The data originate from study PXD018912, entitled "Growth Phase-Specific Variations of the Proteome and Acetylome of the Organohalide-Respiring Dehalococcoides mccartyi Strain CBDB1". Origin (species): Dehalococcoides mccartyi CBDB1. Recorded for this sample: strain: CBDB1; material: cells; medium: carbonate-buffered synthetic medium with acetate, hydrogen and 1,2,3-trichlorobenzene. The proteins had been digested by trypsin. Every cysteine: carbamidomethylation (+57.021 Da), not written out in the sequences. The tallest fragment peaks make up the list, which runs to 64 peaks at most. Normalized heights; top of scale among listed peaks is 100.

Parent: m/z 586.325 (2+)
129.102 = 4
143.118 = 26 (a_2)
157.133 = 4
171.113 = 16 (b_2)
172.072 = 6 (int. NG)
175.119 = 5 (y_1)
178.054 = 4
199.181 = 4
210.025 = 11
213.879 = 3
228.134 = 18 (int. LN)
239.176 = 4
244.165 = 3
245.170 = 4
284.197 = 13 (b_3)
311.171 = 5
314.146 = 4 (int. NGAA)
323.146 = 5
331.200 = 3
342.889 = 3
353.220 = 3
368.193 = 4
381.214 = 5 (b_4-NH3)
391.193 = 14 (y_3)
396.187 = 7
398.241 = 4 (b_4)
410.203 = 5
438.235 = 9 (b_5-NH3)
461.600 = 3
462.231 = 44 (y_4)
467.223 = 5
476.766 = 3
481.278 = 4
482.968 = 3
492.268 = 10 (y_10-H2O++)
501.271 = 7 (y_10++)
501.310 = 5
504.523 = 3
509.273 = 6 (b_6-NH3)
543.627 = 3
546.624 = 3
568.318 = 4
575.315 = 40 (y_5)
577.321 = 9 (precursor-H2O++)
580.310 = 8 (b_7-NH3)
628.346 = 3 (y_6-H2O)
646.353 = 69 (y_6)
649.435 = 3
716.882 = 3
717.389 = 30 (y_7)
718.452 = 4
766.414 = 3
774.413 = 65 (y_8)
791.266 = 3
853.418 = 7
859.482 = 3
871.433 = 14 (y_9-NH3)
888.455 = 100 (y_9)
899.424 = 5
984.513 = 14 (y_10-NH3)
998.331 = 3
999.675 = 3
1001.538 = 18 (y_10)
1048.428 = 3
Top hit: GLLNGAAIASER
Probability: 0.99
Alternatives: none close
PTMs: none; Share of listed intensity explained: 78%; Bonds covered: 9 of 11; Protein's organism: Dehalococcoides mccartyi; Neutral mass: 1170.635 Da; Residues whose order the peaks leave open: G1-L2, S10-E11